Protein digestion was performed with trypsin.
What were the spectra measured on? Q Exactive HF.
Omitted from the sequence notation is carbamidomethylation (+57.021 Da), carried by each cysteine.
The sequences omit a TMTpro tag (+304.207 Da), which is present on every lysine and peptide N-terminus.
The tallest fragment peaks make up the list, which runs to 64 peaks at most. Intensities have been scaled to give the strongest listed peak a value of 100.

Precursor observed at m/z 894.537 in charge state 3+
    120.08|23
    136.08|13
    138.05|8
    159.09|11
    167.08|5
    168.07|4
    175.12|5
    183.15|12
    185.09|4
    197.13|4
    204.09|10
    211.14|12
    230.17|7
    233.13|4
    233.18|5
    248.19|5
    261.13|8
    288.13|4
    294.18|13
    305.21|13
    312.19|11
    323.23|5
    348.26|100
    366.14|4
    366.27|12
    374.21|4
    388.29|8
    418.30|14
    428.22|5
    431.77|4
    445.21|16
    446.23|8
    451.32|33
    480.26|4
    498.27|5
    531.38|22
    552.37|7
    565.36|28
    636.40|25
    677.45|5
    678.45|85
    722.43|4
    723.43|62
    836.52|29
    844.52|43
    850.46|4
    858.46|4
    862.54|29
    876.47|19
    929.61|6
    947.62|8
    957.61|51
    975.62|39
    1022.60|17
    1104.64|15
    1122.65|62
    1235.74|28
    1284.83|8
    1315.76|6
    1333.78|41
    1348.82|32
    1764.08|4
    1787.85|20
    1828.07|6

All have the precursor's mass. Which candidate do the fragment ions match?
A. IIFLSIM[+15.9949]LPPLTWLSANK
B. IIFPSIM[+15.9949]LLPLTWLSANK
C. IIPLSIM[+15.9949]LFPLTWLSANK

B, IIFPSIM[+15.9949]LLPLTWLSANK. Matched ions (b and y): 11 for A, 15 for B and 10 for C.

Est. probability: 0.99
Ions assigned: 451.32 = y1 +K, 565.36 = y2 +N, 636.40 = y3 +A, 723.43 = y4 +S, 836.52 = y5 +L, 1022.60 = y6 +W, 1333.78 = y9 +PLT, 418.30 = b1 +I, 531.38 = b2 +I, 678.45 = b3 +F, 862.54 = b5 +PS, 975.62 = b6 +I, 1122.65 = b7 +M[+15.9949], 1235.74 = b8 +L, 1348.82 = b9 +L, 1315.76 = y9-H2O, 844.52 = b5-H2O, 957.61 = b6-H2O, 1104.64 = b7-H2O, 1284.83 = b9-CH4SO, 1828.07 = b13-H2O, 947.62 = a6, 167.08 = internal PS-H2O, 183.15 = internal LP-CO, 185.09 = internal PS, 211.14 = internal LP, 233.13 = internal IM[+15.9949]-CO, 261.13 = internal IM[+15.9949], 288.13 = internal TW, 294.18 = internal PLT-H2O, 312.19 = internal PLT, 374.21 = internal IM[+15.9949]L, 445.21 = internal PSIM[+15.9949], 498.27 = internal PLTW, 120.08 = imm F, 159.09 = imm W, 305.21 = tag ion